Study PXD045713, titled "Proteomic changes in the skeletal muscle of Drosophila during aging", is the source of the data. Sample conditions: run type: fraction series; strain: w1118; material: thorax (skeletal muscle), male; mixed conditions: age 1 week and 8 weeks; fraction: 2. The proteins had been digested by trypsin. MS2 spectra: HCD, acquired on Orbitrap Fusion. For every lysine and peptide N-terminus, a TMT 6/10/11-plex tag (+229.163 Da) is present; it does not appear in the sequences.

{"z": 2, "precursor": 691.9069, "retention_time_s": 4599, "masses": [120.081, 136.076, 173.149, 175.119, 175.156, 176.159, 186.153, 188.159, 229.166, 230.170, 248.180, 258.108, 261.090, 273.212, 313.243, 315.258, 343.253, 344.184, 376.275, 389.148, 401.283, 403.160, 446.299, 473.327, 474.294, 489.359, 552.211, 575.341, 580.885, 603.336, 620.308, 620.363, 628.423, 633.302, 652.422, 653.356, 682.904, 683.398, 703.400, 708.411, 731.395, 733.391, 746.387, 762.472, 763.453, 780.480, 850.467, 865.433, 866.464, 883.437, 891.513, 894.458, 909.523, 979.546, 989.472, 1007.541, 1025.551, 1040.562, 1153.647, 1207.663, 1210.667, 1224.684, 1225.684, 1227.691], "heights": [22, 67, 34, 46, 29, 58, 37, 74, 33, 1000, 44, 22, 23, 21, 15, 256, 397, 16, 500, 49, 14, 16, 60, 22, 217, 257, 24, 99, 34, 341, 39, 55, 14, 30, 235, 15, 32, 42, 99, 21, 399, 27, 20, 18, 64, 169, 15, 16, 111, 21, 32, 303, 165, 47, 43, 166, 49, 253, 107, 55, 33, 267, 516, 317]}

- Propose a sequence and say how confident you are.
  {"LMEQYLK": "99%"}

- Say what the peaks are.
  136.08 immonium Y | 230.17 whole tag | 258.11 internal EQ | 261.09 internal ME | 315.26 a1 | 343.25 b1 | 376.28 y1 | 389.15 internal MEQ | 446.30 a2 | 474.29 b2 | 489.36 y2 | 552.21 internal MEQY | 575.34 a3 | 603.34 b3 | 652.42 y3 | 682.90 prec-H2O++ | 683.40 prec-NH3++ | 703.40 a4 | 731.40 b4 | 762.47 y4-H2O | 763.45 y4-NH3 | 780.48 y4 | 866.46 a5 | 891.51 y5-H2O | 894.46 b5 | 909.52 y5 | 979.55 a6 | 1007.54 b6 | 1040.56 y6

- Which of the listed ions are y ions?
  y1, y2, y3, y4, y5 and y6.

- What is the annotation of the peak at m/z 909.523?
  The peak at m/z 909.523 is the ion y5, which here means the last 5 residues (EQYLK), charge 1+.

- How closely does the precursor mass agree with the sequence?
  By calculation the m/z is 691.9095, which means an error of -3.8 ppm.